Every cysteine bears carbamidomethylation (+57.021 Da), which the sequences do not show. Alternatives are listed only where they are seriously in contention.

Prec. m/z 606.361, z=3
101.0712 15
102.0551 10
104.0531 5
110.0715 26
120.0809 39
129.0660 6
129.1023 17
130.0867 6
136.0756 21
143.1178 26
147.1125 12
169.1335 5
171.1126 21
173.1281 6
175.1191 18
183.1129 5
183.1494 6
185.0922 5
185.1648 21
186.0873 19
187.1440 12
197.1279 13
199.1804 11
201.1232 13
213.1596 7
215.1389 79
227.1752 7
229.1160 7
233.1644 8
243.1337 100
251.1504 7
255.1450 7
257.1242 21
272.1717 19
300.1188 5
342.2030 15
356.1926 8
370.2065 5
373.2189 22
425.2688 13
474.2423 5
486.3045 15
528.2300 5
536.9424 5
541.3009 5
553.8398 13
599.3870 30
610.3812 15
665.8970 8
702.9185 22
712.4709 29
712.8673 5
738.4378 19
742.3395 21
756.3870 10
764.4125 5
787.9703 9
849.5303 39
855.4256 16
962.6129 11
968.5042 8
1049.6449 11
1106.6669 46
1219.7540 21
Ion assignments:
  175.12 y1 +R
  272.17 y2 +P
  373.22 y3 +T
  486.30 y4 +L
  599.39 y5 +L
  712.47 y6 +L
  849.53 y7 +H
  425.27 y7++
  962.61 y8 +L
  1049.64 y9 +S
  1106.67 y10 +G
  553.84 y10++
  1219.75 y11 +L
  610.38 y11++
  702.92 y13++ +GQ
  738.44 y14++ +A
  787.97 y15++ +V
  243.13 b2 +LE
  342.20 b3 +V
  255.15 y2-NH3
  356.19 y3-NH3
  665.90 y12-NH3++
  215.14 a2
  129.07 int. AG
  143.12 int. VA-CO
  171.11 int. VA
  173.13 int. SL-CO
  183.11 int. SL-H2O
  186.09 int. GQ
  199.18 int. LL-CO
  201.12 int. SL
  227.18 int. LL
  229.12 int. EV
  251.15 int. LH
  257.12 int. AGQ
  370.21 int. AGQL
  101.07 immonium Q
  102.06 immonium E
  110.07 immonium H
First choice: LEVAGQLGSLHLLLTPR (confident)
Modifications: none | Elemental formula: C82H141N23O23 | Calculated mass: 1816.0571 Da | Matched intensity: 74% | Cleavages seen: 14 of 16 | Protein: Autophagy-related protein 2 homolog A (ATG2A, Q2TAZ0) | Location: 276-292 | Precursor neutral mass: 1816.061 Da | Residues whose order the peaks leave open: L1-E2, G5-Q6

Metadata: The origin of the sample is Homo sapiens. Sample details: strain: VCaP; material: prostate cancer cell line. Cleavage enzyme: trypsin. How were the spectra acquired? On Q Exactive Plus, using HCD.